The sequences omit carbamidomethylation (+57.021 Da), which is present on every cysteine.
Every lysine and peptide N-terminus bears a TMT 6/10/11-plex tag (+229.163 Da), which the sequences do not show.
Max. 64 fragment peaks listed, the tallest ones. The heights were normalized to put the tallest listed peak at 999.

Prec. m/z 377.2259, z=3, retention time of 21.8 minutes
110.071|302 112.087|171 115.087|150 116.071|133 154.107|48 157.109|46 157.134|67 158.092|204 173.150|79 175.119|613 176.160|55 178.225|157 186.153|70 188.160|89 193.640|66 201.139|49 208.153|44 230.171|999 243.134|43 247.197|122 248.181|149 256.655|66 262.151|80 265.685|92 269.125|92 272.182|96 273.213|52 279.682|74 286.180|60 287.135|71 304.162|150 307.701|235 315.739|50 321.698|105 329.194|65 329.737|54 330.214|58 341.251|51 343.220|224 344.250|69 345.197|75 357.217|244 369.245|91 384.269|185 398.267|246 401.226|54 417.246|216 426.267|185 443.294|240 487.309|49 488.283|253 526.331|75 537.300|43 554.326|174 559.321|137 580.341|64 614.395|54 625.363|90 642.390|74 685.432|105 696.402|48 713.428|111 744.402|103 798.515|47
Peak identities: 112.087 is imm(R-NH3), 157.109 is y1-H2O, 158.092 is y1-NH3, 175.119 is y1, 193.640 is b1++, 230.171 is intact tag, 286.180 is b3++, 287.135 is y2-NH3, 304.162 is y2, 321.698 is b4++, 357.217 is b5++, 417.246 is y3, 426.267 is b2-NH3, 443.294 is b2, 488.283 is y4, 554.326 is b3-NH3, 559.321 is y5, 614.395 is a4, 625.363 is b4-NH3, 642.390 is b4, 685.432 is a5, 696.402 is b5-NH3, 713.428 is b5, 744.402 is y7
Best match: RGQAALER (0.99)
Modifications: only the fixed ones | Molecular formula: C44[13C]4H85N16[15N]O14 | Calculated monoisotopic mass: 1128.6566 Da | Bonds covered: 7 of 7 | Neutral mass: 1128.656 Da | Order taken from the database: none

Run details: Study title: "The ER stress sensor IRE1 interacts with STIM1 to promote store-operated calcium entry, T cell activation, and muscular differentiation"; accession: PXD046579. The sample material stems from Mus musculus. The sample: strain: mouse embryonic fibroblasts; material: cells; medium: 25 mM glucose medium; extract: Fe-NTA phosphopeptide enrichment; mixed genotypes: IRE1 knockout and IRE1 knockout with IRE1-HA re-expression. The protease here was trypsin. MS/MS on Orbitrap Fusion Lumos, fragmentation by HCD.